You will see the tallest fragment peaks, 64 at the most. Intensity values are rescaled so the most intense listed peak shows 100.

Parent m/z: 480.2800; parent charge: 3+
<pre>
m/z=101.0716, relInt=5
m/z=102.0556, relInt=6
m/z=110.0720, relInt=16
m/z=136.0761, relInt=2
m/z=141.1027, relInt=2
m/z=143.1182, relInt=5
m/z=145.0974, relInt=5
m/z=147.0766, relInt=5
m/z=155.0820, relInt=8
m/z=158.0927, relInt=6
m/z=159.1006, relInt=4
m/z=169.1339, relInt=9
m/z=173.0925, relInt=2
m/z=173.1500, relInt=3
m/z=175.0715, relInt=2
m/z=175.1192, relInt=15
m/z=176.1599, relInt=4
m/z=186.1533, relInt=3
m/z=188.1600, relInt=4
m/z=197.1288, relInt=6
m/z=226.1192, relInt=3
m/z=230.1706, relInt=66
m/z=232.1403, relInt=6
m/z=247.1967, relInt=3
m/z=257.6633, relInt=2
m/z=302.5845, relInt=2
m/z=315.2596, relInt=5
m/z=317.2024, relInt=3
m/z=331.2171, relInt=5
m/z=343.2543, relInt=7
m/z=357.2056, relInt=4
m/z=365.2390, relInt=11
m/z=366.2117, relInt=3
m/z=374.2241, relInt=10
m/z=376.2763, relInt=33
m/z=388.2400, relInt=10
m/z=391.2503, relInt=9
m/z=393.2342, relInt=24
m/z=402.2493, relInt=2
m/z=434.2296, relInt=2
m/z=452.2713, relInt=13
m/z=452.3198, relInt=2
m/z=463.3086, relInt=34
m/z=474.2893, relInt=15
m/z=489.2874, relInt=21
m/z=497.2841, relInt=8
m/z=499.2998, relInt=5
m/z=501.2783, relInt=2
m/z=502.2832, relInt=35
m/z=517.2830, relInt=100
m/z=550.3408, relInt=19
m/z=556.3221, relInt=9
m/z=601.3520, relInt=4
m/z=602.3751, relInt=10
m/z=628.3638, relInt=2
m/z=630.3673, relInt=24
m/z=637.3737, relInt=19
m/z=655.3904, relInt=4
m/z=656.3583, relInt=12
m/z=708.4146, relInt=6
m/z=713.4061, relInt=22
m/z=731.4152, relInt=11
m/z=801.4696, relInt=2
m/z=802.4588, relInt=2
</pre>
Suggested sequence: [TMT6plex]-TGEITASSSK[TMT6plex]
Conf.: 0.99
Modified residues: a TMT 6/10/11-plex tag on the N-terminus and a TMT 6/10/11-plex tag on K10
Molecular formula: C55[13C]8H109N13[15N]2O22
Cleavages seen: 9 of 9
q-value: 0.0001
From protein: Nuclear protein localization protein 4 homolog (Nploc4, P60670)
Position in protein: 53-62
Taxon: Mus musculus
Order not fixed by the main ion series: none
Interpreted peaks: 517.2830: b3; 230.1706: cleaved tag; 463.3086: y2; 376.2763: y1; 630.3673: b4; 713.4061: b5-H2O; 489.2874: a3; 550.3408: y3; 637.3737: y4; 731.4152: b5; 602.3751: a4; 388.2400: b2; 155.0820: internal TA-H2O; 102.0556: immonium E; 708.4146: y5; 145.0974: internal TA-CO; 147.0766: internal SS-CO; 331.2171: b1; 173.0925: internal TA; 175.0715: internal SS; 802.4588: b6

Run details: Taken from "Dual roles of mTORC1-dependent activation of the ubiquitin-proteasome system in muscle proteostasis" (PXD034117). This one is from Mus musculus. Sample conditions: material: skeletal muscle. Enzyme used for proteolysis: trypsin. These spectra were measured on Q Exactive HF.